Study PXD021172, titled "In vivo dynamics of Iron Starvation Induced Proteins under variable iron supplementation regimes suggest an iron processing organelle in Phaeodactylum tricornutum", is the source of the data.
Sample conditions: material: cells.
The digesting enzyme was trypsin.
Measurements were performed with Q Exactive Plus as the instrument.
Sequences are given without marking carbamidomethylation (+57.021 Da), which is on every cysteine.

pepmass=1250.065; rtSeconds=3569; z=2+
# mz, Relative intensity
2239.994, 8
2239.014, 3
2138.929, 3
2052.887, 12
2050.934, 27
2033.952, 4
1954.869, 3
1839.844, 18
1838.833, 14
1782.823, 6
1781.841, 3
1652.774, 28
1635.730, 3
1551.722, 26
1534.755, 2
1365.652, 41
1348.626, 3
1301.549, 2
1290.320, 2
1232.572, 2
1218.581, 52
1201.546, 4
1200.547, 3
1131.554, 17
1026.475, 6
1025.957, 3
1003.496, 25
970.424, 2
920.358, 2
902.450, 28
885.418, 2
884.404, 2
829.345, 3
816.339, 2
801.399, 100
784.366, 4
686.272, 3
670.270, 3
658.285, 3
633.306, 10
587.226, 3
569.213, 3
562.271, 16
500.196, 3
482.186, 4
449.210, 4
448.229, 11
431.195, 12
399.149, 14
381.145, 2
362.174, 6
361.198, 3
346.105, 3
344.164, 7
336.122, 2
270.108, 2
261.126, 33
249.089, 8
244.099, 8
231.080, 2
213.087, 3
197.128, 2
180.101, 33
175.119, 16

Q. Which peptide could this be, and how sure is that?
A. {"IM[+15.9949]TSPDGETWFSQTTPAANSWR": 0.99}

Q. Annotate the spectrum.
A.
801.399	y(7)
1218.581	y(11)
1365.652	y(12)
261.126	b(2)
1652.774	y(14)
902.450	y(8)
2050.934	y(18)
1551.722	y(13)
1003.496	y(9)
1839.844	y(16) isotope
1131.554	y(10)
562.271	y(4)
175.119	y(1)
399.149	int PDGE
1838.833	y(16)
431.195	b(4)-H2O
448.229	y(3)
633.306	y(5)
249.089	int M[+15.9949]T
344.164	b(3)-H2O
362.174	b(3)
784.366	y(7)-NH3
449.210	b(4)
1201.546	y(11)-NH3
2239.014	y(20)
500.196	int PDGET
213.087	int PD
1025.957	y(18) 2+
2138.929	b(20)
1348.626	y(12)-NH3
1781.841	y(15)
686.272	int PDGETW
1635.730	y(14)-NH3
361.198	y(2)
829.345	b(8)-H2O
885.418	y(8)-NH3
231.080	int M[+15.9949]T-H2O
270.108	int PDG
336.122	int M[+15.9949]TS
197.128	b(2)-CH4SO

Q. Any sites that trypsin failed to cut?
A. Zero missed sites.

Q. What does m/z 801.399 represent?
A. Assignment for m/z 801.399: y(7), i.e. the last 7 residues (PAANSWR), charge 1+.

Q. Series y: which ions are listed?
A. y1, y2, y3, y4, y5, y7, y8, y9, y10, y11, y12, y13, y14, y15, y16, y18 and y20.

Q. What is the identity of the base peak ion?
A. m/z 801.399 is assigned as y(7), that is, the last 7 residues (PAANSWR), charge 1+.